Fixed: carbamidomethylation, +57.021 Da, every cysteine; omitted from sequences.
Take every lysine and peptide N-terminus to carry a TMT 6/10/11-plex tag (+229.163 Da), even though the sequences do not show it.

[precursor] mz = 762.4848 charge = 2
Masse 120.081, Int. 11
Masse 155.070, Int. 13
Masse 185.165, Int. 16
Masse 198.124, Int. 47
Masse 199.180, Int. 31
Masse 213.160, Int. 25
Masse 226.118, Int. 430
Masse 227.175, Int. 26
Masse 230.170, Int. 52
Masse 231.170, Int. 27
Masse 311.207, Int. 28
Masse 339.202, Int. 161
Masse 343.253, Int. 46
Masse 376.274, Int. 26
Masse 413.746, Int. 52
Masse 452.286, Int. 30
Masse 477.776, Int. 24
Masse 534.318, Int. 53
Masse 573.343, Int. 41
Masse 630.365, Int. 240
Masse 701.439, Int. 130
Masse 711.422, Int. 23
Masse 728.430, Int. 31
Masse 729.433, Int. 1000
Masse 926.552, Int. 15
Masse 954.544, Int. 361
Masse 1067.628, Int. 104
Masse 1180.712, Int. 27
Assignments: {"729.433": "b5", "226.118": "internal PQ", "954.544": "b7", "630.365": "b4", "339.202": "internal PQL", "701.439": "a5", "1067.628": "b8", "230.170": "intact tag", "198.124": "internal PQ-28", "343.253": "b1", "573.343": "b3", "199.180": "internal LL-28", "452.286": "internal PQLL", "231.170": "y2", "1180.712": "b9", "227.175": "internal LL", "213.160": "y2-18", "711.422": "b5-18", "926.552": "a7"}
Putative peptide: ITEGVPQLLIVL (secure)
Mods: only the fixed ones
Molecular formula: C69[13C]4H127N14[15N]O19
Bond coverage: 8 of 11
Protein match: Collagen alpha-3(VI) chain (COL6A3, P12111)
Residues: 1128-1139
Specificity: one end was not made by the enzyme

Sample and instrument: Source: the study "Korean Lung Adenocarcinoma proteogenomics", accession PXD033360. The sample comes from Homo sapiens. Experimental condition: material: lung tissue; clinical group: never-smoker lung adenocarcinoma without EGFR or ALK alteration; extract: tryptic peptides, high-pH reversed-phase fraction, global proteome; fraction: 15. Cleaved with trypsin. MS2 spectra: HCD, acquired on Q Exactive.